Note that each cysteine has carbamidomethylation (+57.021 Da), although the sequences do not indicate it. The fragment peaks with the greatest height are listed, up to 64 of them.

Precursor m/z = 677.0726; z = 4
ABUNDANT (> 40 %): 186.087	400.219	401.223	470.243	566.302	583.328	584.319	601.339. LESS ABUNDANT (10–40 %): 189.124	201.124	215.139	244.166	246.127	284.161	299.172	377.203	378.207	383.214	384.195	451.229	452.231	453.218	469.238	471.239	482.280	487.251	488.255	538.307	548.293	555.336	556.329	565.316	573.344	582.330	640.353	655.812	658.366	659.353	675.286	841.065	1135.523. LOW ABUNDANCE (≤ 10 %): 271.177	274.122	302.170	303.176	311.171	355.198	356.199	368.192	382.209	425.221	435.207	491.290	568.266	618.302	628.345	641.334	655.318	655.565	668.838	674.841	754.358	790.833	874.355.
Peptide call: SPSEARQDVDLCLVSSCEYKHPK
Confidence in the match: tentative, 60%
Identified fragments: y2 (244.166), y9 (1135.523), y9(2+) (568.266), y12(2+) (754.358), y21(3+) (841.065), y22(4+) (655.318), y22(4+) iso1 (655.565), y22(4+) iso2 (655.812)

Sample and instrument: The study's record names Homo sapiens and Mus musculus. Sample conditions: strain: hiPSC-derived induced neurons; material: induced neurons; time: 3 weeks; extract: postsynaptic density fraction. Proteolytic enzyme: trypsin. The measurements used Q Exactive as the mass spectrometer and HCD for fragmentation.